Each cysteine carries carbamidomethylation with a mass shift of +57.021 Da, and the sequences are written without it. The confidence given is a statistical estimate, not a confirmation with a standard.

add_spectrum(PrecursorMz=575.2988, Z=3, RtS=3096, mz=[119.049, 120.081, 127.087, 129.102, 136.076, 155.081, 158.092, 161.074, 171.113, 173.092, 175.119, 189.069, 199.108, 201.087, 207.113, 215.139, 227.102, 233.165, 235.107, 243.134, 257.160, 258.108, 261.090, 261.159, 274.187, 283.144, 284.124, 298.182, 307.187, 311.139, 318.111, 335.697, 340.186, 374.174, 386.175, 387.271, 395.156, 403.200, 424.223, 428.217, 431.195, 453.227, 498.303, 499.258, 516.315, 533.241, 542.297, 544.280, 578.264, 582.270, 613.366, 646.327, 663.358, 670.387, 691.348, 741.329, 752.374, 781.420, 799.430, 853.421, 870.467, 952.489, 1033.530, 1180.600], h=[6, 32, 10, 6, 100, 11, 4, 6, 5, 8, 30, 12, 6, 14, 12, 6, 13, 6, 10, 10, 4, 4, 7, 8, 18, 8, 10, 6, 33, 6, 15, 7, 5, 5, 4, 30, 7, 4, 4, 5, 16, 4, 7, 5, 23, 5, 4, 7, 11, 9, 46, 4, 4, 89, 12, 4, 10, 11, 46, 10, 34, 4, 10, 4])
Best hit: IGMELFYAEGPEIVR, probability 0.99
PTMs: none; Theoretical neutral mass: 1722.8651 Da; Mass error: +5.5 ppm; Matched intensity: 89%; Bonds covered: 12 of 14; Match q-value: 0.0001; Source protein: Orotidine 5'-phosphate decarboxylase (pyrF, C7GD17); Species: Roseburia intestinalis; Order not shown by the fragments: I1-G2, M3-E4
Assigned peaks: y1 175.119, y2 274.187, y3 387.271, y4 516.315, y5 613.366, y5(2+) 307.187, y6 670.387, y6(2+) 335.697, y7 799.430, y8 870.467, y9 1033.530, y10 1180.600, b2 171.113, b4 431.195, b5 544.280, b6 691.348, y1-NH3 158.092, y2-NH3 257.160, y4-H2O 498.303, y5-H2O(2+) 298.182, y7-H2O 781.420, a4 403.200, a6 663.358, int(GP-CO) 127.087, int(GP) 155.081, int(GM-CO) 161.074, int(AE-CO) 173.092, int(GM) 189.069, int(PE-CO) 199.108, int(AE) 201.087, int(YA-CO) 207.113, int(EL-CO) 215.139, int(PE) 227.102, int(LF-CO) 233.165, int(YA) 235.107, int(EL) 243.134, int(AEG) 258.108, int(ME) 261.090, int(LF) 261.159, int(FY-CO) 283.144, int(EGP) 284.124, int(FY) 311.139, int(GME) 318.111, int(PEI) 340.186, int(MEL) 374.174, int(LFY) 424.223, F immonium 120.081, Y immonium 136.076
Probably co-isolated: EDVQTTVVTGIEMFR (3+), giving y3 453.227, y4 582.270, y6 752.374, y7 853.421, y8 952.489

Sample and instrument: The sample derives from Roseburia intestinalis L1-82. Experimental condition: strain: L1-82; genome: PRJNA30005; medium: YCFA with 0.5% glucose; time: mid-exponential phase. Digest: trypsin. Measured on Q Exactive (HCD).